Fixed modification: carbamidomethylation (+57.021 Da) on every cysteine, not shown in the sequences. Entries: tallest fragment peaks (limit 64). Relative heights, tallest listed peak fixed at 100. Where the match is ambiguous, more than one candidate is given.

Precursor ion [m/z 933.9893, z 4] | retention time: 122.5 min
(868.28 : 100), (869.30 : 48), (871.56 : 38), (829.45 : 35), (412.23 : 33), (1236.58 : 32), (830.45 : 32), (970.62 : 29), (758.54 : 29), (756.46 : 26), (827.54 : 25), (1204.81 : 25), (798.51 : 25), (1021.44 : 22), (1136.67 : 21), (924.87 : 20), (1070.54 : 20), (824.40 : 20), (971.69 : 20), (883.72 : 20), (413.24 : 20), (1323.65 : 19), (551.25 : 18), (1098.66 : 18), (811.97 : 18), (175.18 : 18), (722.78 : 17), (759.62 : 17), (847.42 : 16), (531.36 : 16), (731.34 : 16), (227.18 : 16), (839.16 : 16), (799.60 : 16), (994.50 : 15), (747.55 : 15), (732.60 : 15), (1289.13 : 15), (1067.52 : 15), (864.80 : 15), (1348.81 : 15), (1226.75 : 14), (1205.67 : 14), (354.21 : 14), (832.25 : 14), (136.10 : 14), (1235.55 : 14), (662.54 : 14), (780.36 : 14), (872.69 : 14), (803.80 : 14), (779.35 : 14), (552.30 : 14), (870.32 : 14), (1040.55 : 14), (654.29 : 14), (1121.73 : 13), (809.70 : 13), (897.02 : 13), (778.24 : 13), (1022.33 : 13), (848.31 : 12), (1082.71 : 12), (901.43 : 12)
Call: FMPEPNLPPLVLYDATSLPAGADPQQVINIDQIR (0.90)
Modifications: none; Elemental formula: C169H266N42O51S; Precursor error: +1.3 ppm; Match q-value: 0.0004; Protein's organism: Homo sapiens; Neutral mass: 3731.928 Da; Stretches of unproven order: F1-L7, P8-L10, V11-L12, Y13-S17, P19-D23, N29-I30, D31-I33
Annotation:
ion	m/z
immonium Y	136.10
y1	175.18
y4	531.36
y11^2	662.54
y6	758.54
y6 iso1	759.62
b7	829.45
y16^2	868.28
y7	871.56
y7 iso1	872.69
y17^2	924.87
y8	970.62
y8 iso1	971.69
y9	1098.66
b10	1136.67
y10	1226.75
y11	1323.65
b12	1348.81

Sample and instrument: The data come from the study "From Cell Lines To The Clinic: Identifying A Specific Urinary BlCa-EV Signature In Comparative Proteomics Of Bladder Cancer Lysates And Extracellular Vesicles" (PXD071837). Derived from Homo sapiens. Proteolysis: trypsin. Setup: Orbitrap Eclipse, HCD. The fragment scans are low resolution (about ±0.5 m/z).